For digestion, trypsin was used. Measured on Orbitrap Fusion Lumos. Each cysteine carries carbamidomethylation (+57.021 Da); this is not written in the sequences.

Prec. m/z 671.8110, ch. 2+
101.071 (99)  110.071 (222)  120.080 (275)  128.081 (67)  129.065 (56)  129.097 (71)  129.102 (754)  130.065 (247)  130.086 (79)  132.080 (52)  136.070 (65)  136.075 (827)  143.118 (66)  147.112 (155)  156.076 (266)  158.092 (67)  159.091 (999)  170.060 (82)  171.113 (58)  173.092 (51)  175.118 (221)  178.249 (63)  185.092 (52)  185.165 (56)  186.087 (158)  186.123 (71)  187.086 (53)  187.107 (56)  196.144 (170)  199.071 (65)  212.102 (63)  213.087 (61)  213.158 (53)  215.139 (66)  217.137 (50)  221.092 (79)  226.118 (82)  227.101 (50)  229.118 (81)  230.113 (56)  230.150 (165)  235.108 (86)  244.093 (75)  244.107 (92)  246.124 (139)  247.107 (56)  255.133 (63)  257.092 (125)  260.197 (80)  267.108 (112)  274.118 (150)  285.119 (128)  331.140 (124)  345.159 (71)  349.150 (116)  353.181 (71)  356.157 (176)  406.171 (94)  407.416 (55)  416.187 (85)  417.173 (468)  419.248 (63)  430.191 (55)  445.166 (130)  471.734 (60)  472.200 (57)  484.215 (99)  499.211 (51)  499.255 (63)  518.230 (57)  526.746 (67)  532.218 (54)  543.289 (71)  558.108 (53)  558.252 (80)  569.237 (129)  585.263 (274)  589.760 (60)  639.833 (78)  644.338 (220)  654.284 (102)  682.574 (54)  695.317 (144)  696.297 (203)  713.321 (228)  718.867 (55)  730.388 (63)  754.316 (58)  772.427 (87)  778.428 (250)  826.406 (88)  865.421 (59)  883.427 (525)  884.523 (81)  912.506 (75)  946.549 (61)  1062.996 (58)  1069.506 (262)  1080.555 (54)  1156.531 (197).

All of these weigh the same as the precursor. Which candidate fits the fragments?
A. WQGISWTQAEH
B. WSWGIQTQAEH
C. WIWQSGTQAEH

(B)
b and y ions matched to peaks: 6 for A, 11 for B and 6 for C.

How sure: confident, 99%
Identified fragments: {"101.071": "imm. Q", "110.071": "imm. H", "156.076": "y1", "159.091": "imm. W", "246.124": "a2", "267.108": "y2-H2O", "274.118": "b2", "285.119": "y2", "331.140": "internal SWG", "356.157": "y3", "430.191": "internal TQAE", "484.215": "y4", "499.211": "b4-H2O", "526.746": "y9-NH3++", "585.263": "y5", "695.317": "y6-H2O", "696.297": "y6-NH3", "713.321": "y6", "826.406": "y7", "865.421": "y8-H2O", "883.427": "y8", "1069.506": "y9", "1156.531": "y10"}